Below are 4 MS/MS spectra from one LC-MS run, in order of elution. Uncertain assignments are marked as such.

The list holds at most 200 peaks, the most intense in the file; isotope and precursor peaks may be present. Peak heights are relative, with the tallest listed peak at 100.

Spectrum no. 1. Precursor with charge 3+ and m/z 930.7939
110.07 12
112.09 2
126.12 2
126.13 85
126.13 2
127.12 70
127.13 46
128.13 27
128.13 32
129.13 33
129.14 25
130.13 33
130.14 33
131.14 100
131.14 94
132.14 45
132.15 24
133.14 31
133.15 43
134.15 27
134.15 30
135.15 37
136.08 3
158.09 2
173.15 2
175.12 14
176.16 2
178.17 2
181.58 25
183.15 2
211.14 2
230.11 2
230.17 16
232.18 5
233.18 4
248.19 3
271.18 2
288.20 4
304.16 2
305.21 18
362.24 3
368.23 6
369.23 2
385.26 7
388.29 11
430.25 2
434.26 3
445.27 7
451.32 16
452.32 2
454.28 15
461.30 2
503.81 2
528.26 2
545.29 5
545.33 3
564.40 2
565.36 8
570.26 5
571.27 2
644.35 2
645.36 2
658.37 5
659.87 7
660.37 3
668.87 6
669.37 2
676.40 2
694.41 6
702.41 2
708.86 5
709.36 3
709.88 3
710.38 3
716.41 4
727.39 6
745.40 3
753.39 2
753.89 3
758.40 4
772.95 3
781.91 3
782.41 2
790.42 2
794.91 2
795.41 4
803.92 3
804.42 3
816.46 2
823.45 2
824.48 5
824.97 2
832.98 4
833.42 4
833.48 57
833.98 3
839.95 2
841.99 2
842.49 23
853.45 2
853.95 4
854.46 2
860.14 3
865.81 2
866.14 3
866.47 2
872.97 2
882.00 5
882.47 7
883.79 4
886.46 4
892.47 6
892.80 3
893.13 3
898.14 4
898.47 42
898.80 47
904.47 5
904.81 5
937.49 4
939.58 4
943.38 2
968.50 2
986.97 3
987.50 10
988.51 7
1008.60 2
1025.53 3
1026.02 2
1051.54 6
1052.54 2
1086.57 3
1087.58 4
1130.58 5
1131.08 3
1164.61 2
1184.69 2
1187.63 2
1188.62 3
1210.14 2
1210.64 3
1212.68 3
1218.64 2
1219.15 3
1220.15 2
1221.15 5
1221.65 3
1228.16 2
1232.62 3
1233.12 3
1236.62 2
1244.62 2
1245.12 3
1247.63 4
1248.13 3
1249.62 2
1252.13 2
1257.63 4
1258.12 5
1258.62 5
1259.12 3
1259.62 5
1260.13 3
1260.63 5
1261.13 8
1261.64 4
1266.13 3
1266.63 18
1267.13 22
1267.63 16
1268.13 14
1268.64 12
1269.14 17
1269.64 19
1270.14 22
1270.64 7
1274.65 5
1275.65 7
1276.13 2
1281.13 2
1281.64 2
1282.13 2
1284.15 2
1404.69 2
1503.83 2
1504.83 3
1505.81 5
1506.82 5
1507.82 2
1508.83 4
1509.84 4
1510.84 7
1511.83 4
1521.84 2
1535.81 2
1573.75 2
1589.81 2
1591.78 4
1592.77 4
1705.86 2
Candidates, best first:
#1 (tmtpro)-EVS(ph)RETISTESTVTQNVC(cam)PLR: 50%
#2 (tmtpro)-EVSRET(ph)ISTESTVTQNVC(cam)PLR: 30%
#3 (tmtpro)-EVSRETIS(ph)TESTVTQNVC(cam)PLR: 5%
Fragment matches under the best match: imm(R-NH3) at 112.09, reporter ion at 126.12, reporter ion at 126.13, reporter ion at 126.13, reporter ion at 127.12, reporter ion at 127.13, reporter ion at 128.13, reporter ion at 128.13, reporter ion at 129.13, reporter ion at 129.14, reporter ion at 130.13, reporter ion at 130.14, reporter ion at 131.14, reporter ion at 131.14, reporter ion at 132.14, reporter ion at 132.15, reporter ion at 133.14, reporter ion at 133.15, reporter ion at 134.15, reporter ion at 134.15, reporter ion at 135.15, y1-NH3 at 158.09, y1 at 175.12, y2-NH3 at 271.18, y2 at 288.20, tag ion at 305.21, y3-NH3 at 368.23, y3-NH3 iso1 at 369.23, y3 at 385.26, b1 at 434.26, y4-NH3 at 528.26, y4 at 545.29, y5 at 644.35, b10-H3PO4++ at 709.88, b10-H3PO4++ iso1 at 710.38, b11-H3PO4++ at 753.39, b11-H3PO4++ iso1 at 753.89, y6 at 758.40, b12-H3PO4++ at 803.92, b12-H3PO4++ iso1 at 804.42, b13-H3PO4++ at 853.45, b13-H3PO4++ iso1 at 853.95, b13-H3PO4++ iso2 at 854.46, y7 at 886.46, precursor-H3PO4+++ at 898.14, y8 at 987.50, y8 iso1 at 988.51, y9 at 1086.57, y9 iso1 at 1087.58, y10 at 1187.63, y10 iso1 at 1188.62, y11-NH3 at 1257.63, y11-NH3 iso1 at 1258.62, y11-NH3 iso2 at 1259.62, y11-NH3 iso3 at 1260.63, y11 at 1274.65, y11 iso1 at 1275.65, y14-H2O at 1573.75, y14 at 1591.78, y14 iso1 at 1592.77

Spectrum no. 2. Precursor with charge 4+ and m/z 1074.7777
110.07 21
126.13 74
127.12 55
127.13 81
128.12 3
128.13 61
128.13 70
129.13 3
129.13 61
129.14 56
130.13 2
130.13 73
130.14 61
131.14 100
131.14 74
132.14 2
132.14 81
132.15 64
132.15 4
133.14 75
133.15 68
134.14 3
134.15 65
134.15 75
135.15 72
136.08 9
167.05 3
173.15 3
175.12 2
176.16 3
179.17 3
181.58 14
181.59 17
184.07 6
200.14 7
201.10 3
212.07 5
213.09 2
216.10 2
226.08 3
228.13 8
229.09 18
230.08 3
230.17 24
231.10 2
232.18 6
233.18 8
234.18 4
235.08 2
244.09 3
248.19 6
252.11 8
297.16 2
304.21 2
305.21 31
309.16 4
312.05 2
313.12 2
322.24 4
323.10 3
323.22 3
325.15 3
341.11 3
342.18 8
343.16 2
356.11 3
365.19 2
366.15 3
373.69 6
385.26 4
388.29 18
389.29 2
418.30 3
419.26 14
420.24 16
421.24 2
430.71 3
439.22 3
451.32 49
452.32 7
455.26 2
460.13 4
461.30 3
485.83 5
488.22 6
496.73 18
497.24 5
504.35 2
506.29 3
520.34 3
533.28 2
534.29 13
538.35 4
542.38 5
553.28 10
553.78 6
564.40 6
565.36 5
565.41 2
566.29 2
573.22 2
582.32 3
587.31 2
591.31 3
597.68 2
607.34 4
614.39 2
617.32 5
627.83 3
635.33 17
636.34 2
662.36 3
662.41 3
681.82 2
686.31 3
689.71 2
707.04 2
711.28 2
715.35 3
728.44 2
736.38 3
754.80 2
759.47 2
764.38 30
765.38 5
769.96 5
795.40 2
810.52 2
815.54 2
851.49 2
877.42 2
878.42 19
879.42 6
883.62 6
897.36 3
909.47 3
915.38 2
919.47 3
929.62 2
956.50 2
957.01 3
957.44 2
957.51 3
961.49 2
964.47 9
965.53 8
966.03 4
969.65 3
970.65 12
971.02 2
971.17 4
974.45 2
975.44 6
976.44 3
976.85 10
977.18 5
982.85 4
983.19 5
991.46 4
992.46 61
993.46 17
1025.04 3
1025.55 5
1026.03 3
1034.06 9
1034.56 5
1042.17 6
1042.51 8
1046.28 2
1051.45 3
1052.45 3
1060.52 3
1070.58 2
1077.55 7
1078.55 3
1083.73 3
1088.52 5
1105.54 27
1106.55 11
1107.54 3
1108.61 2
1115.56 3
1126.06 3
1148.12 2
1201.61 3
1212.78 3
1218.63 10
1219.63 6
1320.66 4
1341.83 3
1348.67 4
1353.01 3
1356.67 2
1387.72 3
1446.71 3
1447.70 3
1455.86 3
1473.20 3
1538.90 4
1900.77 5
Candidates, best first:
#1 (tmtpro)-DNTENNIINNIDDDNIHNNYT(ph)NEEISK(tmtpro)K(tmtpro): 99%
Fragment matches: imm(H) at 110.07, reporter ion at 126.13, reporter ion at 127.12, reporter ion at 127.13, reporter ion at 128.12, reporter ion at 128.13, reporter ion at 128.13, reporter ion at 129.13, reporter ion at 129.13, reporter ion at 129.14, reporter ion at 130.13, reporter ion at 130.13, reporter ion at 130.14, reporter ion at 131.14, reporter ion at 131.14, reporter ion at 132.14, reporter ion at 132.14, reporter ion at 132.15, reporter ion at 132.15, reporter ion at 133.14, reporter ion at 133.15, reporter ion at 134.14, reporter ion at 134.15, reporter ion at 134.15, reporter ion at 135.15, imm(Y) at 136.08, internal NI-CO at 200.14, internal NN-CO at 201.10, internal TE-H2O at 213.09, internal NT at 216.10, internal EN-H2O at 226.08, internal NI at 228.13, internal NN at 229.09, internal DN at 230.08, internal TE at 231.10, internal EN at 244.09, internal HN at 252.11, tag ion at 305.21, internal NNI at 342.18, internal NID at 343.16, internal NIH at 365.19, internal HNN at 366.15, b1 at 420.24, b1 iso1 at 421.24, y1 at 451.32, y1 iso1 at 452.32, internal NNII at 455.26, internal DDDN at 460.13, y3++ at 485.83, a2 at 506.29, internal SK(tmtpro) at 520.34, b2 at 534.29, y4++ at 542.38, a3 at 607.34, b3-H2O at 617.32, b3 at 635.33, b3 iso1 at 636.34, y6-H2O++ at 662.41, y7++ at 728.44, a4 at 736.38, b4 at 764.38, b4 iso1 at 765.38, y8-H3PO4++ at 769.96, y9-H3PO4++ at 851.49, b5 at 878.42, b5 iso1 at 879.42, y2 at 883.62, a6 at 964.47, y11-H3PO4++ at 965.53, y11-H3PO4++ iso1 at 966.03, y3 at 970.65, b6-H2O at 974.45, b6-NH3 at 975.44, b6-NH3 iso1 at 976.44, b6 at 992.46, b6 iso1 at 993.46, y12-H3PO4++ at 1034.06, y12-H3PO4++ iso1 at 1034.56, a7 at 1077.55, a7 iso1 at 1078.55, y4 at 1083.73, b7-NH3 at 1088.52, b7 at 1105.54, b7 iso1 at 1106.55, b8-NH3 at 1201.61, y5 at 1212.78, b8 at 1218.63, b8 iso1 at 1219.63, y6 at 1341.83, b10 at 1446.71, b10 iso1 at 1447.70, y7 at 1455.86, y8-H3PO4 at 1538.90

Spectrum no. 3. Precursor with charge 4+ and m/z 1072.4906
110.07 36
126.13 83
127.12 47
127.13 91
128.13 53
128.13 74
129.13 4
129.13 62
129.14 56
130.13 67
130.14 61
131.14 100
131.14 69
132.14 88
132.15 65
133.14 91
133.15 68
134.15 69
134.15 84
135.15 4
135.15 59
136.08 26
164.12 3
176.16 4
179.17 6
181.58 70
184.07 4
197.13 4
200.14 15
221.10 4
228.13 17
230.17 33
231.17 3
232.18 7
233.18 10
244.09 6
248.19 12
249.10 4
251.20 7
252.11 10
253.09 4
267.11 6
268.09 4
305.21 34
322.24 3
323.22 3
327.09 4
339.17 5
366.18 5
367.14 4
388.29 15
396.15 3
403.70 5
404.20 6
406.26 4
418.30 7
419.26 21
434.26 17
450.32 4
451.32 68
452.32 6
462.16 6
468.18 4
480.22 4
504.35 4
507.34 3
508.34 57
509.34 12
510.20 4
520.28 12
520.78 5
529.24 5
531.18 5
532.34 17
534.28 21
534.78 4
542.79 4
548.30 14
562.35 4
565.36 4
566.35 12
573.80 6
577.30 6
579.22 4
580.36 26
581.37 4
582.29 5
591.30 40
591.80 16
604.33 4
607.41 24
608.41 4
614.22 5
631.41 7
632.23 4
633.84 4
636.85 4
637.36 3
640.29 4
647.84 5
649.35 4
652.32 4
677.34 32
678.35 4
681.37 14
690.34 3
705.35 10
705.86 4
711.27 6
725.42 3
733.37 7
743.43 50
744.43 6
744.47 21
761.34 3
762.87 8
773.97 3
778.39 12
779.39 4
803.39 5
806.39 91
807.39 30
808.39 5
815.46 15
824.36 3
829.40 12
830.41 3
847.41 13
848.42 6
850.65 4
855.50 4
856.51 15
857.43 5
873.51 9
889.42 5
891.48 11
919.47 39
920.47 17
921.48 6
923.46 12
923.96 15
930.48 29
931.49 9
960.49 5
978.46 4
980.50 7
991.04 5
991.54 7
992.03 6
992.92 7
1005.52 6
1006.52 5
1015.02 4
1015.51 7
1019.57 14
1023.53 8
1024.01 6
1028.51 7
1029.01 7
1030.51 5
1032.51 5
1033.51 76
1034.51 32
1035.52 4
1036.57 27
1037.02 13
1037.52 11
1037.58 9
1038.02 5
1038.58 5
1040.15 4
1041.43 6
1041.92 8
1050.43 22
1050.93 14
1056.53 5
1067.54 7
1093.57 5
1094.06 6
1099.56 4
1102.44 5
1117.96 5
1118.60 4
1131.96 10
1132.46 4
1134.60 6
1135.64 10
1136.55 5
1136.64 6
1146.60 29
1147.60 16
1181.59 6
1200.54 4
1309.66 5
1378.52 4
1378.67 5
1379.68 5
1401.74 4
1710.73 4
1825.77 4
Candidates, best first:
#1 (tmtpro)-ENEEINIYS(ph)NDS(ph)TQININESNEHVYEHVGK(tmtpro): 50%
#2 (tmtpro)-ENEEINIYSNDS(ph)T(ph)QININESNEHVYEHVGK(tmtpro): 25%
#3 (tmtpro)-ENEEINIYS(ph)NDST(ph)QININESNEHVYEHVGK(tmtpro): 20%
Fragment matches under the best match: imm(H) at 110.07, reporter ion at 126.13, reporter ion at 127.12, reporter ion at 127.13, reporter ion at 128.13, reporter ion at 128.13, reporter ion at 129.13, reporter ion at 129.13, reporter ion at 129.14, reporter ion at 130.13, reporter ion at 130.14, reporter ion at 131.14, reporter ion at 131.14, reporter ion at 132.14, reporter ion at 132.15, reporter ion at 133.14, reporter ion at 133.15, reporter ion at 134.15, reporter ion at 134.15, reporter ion at 135.15, reporter ion at 135.15, imm(Y) at 136.08, internal IN-CO at 200.14, internal IN at 228.13, internal NE at 244.09, internal EH-H2O at 249.10, internal EH at 267.11, tag ion at 305.21, internal EHV at 366.18, a1 at 406.26, b1 at 434.26, y1 at 451.32, y1 iso1 at 452.32, internal SNEH at 468.18, internal NEHV at 480.22, y2 at 508.34, y2 iso1 at 509.34, internal S(ph)TQI at 510.20, internal EHVY at 529.24, b2 at 548.30, y3 at 607.41, y3 iso1 at 608.41, y8++ at 636.85, y8++ iso1 at 637.36, a3 at 649.35, b3 at 677.34, b3 iso1 at 678.35, y4 at 744.47, a4 at 778.39, a4 iso1 at 779.39, b4 at 806.39, b4 iso1 at 807.39, b4 iso2 at 808.39, y5-H2O at 855.50, y12-H2O++ at 857.43, y5 at 873.51, a5 at 891.48, b5 at 919.47, b5 iso1 at 920.47, b5 iso2 at 921.48, y13++ at 923.46, y13++ iso1 at 923.96, a6 at 1005.52, a6 iso1 at 1006.52, b6-H2O at 1015.51, y15-NH3++ at 1028.51, y15-NH3++ iso1 at 1029.01, b6 at 1033.51, b6 iso1 at 1034.51, b6 iso2 at 1035.52, y6 at 1036.57, y15++ at 1037.02, y15++ iso1 at 1037.52, y6 iso1 at 1037.58, y15++ iso2 at 1038.02, y6 iso2 at 1038.58, y16++ at 1093.57, y16++ iso1 at 1094.06, a7 at 1118.60, y7 at 1135.64, y7 iso1 at 1136.64, b7 at 1146.60, b7 iso1 at 1147.60, b8 at 1309.66, b9-H3PO4 at 1378.67, b9-H3PO4 iso1 at 1379.68, y9 at 1401.74

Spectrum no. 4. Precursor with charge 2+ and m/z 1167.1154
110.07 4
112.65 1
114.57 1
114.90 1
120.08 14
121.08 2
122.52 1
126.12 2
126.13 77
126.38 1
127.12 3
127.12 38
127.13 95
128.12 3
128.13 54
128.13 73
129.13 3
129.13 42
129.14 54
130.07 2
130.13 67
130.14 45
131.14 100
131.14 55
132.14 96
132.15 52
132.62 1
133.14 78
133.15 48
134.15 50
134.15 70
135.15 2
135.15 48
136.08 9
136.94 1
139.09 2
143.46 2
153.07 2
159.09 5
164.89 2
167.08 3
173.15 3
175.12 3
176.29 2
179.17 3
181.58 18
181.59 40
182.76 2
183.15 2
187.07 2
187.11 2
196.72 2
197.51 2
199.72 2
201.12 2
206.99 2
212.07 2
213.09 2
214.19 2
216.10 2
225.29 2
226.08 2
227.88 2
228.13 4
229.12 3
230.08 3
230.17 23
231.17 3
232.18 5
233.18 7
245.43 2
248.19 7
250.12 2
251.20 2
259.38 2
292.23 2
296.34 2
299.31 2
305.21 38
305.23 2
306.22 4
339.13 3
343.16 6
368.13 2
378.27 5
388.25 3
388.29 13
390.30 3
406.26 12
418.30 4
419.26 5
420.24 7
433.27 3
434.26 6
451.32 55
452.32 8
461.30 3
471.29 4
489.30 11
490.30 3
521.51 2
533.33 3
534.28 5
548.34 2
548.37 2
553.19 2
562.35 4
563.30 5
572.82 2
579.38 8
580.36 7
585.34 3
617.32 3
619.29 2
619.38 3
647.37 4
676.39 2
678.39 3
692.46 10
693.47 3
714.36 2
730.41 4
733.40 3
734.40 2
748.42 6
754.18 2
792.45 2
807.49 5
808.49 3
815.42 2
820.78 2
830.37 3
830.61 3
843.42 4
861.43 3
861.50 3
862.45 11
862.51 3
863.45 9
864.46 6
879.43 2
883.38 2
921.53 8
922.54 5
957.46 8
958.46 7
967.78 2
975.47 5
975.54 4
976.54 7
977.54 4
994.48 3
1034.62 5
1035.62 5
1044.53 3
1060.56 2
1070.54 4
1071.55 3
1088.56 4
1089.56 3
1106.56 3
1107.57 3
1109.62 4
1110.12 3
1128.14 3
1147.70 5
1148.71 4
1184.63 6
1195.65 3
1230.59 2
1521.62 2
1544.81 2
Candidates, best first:
#1 (tmtpro)-TT(ph)NEENILLNDLQK(tmtpro): 95%
Fragment matches: reporter ion at 126.12, reporter ion at 126.13, reporter ion at 127.12, reporter ion at 127.12, reporter ion at 127.13, reporter ion at 128.12, reporter ion at 128.13, reporter ion at 128.13, reporter ion at 129.13, reporter ion at 129.13, reporter ion at 129.14, reporter ion at 130.13, reporter ion at 130.14, reporter ion at 131.14, reporter ion at 131.14, reporter ion at 132.14, reporter ion at 132.15, reporter ion at 133.14, reporter ion at 133.15, reporter ion at 134.15, reporter ion at 134.15, reporter ion at 135.15, reporter ion at 135.15, tag ion at 305.21, tag ion iso1 at 306.22, internal LND at 343.16, a1 at 378.27, b1 at 406.26, y1 at 451.32, y1 iso1 at 452.32, b2-H3PO4 at 489.30, b2-H3PO4 iso1 at 490.30, y2-NH3 at 562.35, y2 at 579.38, y3 at 692.46, y3 iso1 at 693.47, y4 at 807.49, y4 iso1 at 808.49, b4 at 830.37, b5-H3PO4 at 861.43, y5 at 921.53, y5 iso1 at 922.54, b6-H3PO4 at 975.47, y6 at 1034.62, y6 iso1 at 1035.62, b7-H3PO4 at 1088.56, b7-H3PO4 iso1 at 1089.56, y7 at 1147.70, y7 iso1 at 1148.71

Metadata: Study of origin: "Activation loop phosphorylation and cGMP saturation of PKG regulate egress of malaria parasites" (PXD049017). Taxonomy: Plasmodium falciparum 3D7. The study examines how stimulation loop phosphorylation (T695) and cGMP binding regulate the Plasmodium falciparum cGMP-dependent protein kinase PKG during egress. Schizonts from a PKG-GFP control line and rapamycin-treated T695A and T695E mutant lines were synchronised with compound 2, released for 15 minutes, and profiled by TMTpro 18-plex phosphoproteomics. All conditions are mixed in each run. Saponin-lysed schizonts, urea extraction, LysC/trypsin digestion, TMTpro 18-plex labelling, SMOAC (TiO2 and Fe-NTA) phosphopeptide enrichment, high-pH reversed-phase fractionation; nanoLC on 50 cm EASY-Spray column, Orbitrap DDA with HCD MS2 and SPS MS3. Sample conditions: strain: 3D7; material: schizonts; treatment: compound 2 for 2 h then washout for 15 min; extract: phosphopeptides (SMOAC TiO2 and Fe-NTA), high pH reversed-phase fraction; tmt mix: PKG-GFP control, pkg T695A and pkg T695E lines (rapamycin treated), 3 biological x 2 technical replicates; fraction: 4. The peptides come from proteins digested with trypsin. How were the spectra acquired? On Orbitrap Eclipse, using HCD.